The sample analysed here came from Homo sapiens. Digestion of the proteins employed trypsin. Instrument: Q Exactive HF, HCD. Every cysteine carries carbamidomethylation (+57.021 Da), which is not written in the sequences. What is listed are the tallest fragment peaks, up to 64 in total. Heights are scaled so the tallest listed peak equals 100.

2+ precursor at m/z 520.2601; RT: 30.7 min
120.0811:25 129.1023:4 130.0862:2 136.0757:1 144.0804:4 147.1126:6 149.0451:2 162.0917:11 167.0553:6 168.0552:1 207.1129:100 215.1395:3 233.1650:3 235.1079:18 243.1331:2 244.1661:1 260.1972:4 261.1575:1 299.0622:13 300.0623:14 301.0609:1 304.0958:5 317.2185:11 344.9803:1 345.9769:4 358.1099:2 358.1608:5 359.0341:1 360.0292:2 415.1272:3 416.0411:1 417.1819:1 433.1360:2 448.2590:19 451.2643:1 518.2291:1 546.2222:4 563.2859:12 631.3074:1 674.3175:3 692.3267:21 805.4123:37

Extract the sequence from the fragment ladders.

The precursor is at m/z 520.2601, its charge is 2+, and its neutral mass is 1038.506 Da.

y ladder, starting at 19.018 for water plus a proton, read from the C-terminus:
y1 147.1126: +128.0948 = K
y2 260.1972: +113.0846 = L/I
y3 317.2185: +57.0213 = G
y4 448.2590: +131.0405 = M
y5 563.2859: +115.0269 = D
y6 692.3267: +129.0408 = E
y7 805.4123: +113.0856 = L/I
End of the y ladder to MH+: 234.10 = perhaps A + Y, or F + S, or H + P (order unknown)

Reading, N- to C-terminus: {234.10}LEDMGLK (unresolved stretches are given as masses). L = Leu or Ile.

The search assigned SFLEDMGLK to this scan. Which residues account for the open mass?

SF weighs 234.100, for the gap of 234.10.
The whole peptide comes to 1038.506 Da, against 1038.506 measured.

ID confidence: 0.99
Peak annotations: 120.08 [imm. F], 129.10 [y1-H2O], 130.09 [y1-NH3], 147.11 [y1], 207.11 [a2], 215.14 [internal LE-CO], 233.17 [internal FL-CO], 235.11 [b2], 243.13 [internal LE], 260.20 [y2], 261.16 [internal FL], 304.10 [internal DMG], 317.22 [y3], 358.16 [internal LED], 417.18 [internal DMGL], 433.14 [internal EDMG], 448.26 [y4], 563.29 [y5], 674.32 [y6-H2O], 692.33 [y6], 805.41 [y7]